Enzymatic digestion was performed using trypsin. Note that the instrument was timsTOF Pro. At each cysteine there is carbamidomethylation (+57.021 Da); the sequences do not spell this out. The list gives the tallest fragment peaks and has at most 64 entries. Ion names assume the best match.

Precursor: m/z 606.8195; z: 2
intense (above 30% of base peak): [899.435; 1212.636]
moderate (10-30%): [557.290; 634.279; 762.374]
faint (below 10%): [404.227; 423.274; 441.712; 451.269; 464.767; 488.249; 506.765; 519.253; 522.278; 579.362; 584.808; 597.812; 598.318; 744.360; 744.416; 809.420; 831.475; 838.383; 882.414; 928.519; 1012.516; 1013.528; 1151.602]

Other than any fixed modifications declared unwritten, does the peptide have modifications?
Nope.

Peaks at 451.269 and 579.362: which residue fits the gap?
Here the gap is 128.093, a match for lysine (K) with its residue mass of 128.095.

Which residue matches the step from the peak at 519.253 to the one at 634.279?
The separation is 115.026, consistent with aspartate (D) at residue mass 115.027.

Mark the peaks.
404.227 → y3
519.253 → y4
634.279 → y5
762.374 → y6
899.435 → y7
1012.516 → y8
506.765 → y8^2
557.290 → y9^2
451.269 → b4
579.362 → b5
809.420 → b7
744.360 → y6-H2O
882.414 → y7-NH3
441.712 → y7-NH3^2
423.274 → a4
597.812 → parent-H2O^2
598.318 → parent-NH3^2
1212.636 → parent
1013.528 → y8 13C

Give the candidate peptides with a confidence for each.
VTIHKDDTQR, probability 0.99

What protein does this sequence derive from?
Uncharacterized protein (EDS130_LOCUS8955, A0A813YHI3, Adineta ricciae), residues 90 to 99 (shared; other genes: 5).